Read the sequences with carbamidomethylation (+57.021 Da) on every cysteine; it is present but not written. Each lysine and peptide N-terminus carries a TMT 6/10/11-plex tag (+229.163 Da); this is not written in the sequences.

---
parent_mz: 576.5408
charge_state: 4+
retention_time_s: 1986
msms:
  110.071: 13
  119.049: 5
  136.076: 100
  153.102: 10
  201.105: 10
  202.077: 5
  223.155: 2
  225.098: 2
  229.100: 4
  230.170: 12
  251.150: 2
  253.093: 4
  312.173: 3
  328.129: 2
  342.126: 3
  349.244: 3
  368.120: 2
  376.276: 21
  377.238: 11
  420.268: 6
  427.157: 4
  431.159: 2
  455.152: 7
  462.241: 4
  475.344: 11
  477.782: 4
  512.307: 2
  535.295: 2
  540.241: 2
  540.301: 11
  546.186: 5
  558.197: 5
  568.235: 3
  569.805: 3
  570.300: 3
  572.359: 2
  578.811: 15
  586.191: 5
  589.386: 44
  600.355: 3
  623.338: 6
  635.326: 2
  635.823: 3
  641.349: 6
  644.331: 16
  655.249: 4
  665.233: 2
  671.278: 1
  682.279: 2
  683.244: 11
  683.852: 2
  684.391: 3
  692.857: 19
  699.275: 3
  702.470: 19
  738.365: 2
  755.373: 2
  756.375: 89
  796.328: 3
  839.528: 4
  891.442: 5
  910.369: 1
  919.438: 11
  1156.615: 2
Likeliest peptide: FYTDYPMSDDHINVK 99%
Mods: only the fixed ones
Calculated mass: 2302.1346 Da
Precursor mass error: -0.2 ppm
Matched intensity: 88%
Backbone bonds with an ion: 14 of 14
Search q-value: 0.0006
Residues whose order the peaks leave open: none
Peak identities: 136.076: imm. Y, 756.375: b4, 589.386: y3, 376.276: y1, 702.470: y4, 692.857: y10 2+, 644.331: y9 2+, 578.811: y8 2+, 110.071: imm. H, 230.170: cleaved tag, 475.344: y2, 919.438: b5, 540.301: b2, 377.238: b1, 683.244: internal PMSDDH, 201.105: internal PM-CO, 455.152: internal SDDH, 641.349: b3, 420.268: y5 2+, 623.338: b3-H2O, 546.186: internal PMSDD, 891.442: a5, 229.100: internal PM, 839.528: y5, 477.782: y6 2+, 253.093: internal DH, 462.241: y10 3+, 635.823: y9-NH3 2+, 349.244: a1, 570.300: y8-NH3 2+, 569.805: y8-H2O 2+, 572.359: y3-NH3, 635.326: y9-H2O 2+, 431.159: internal PMSD, 683.852: y10-H2O 2+, 738.365: b4-H2O, 223.155: internal HI-CO, 512.307: a2, 535.295: y7 2+, 368.120: internal DDH, 1156.615: y8, 251.150: internal HI, 225.098: internal DH-CO

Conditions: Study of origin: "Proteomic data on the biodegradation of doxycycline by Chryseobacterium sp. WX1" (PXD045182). The material is from Chryseobacterium sp. P567. The sample: strain: WX1; material: cells; time: 24 h; medium: doxycycline degradation medium. The proteins were cleaved with trypsin. Instrument: Orbitrap Exploris 480, HCD.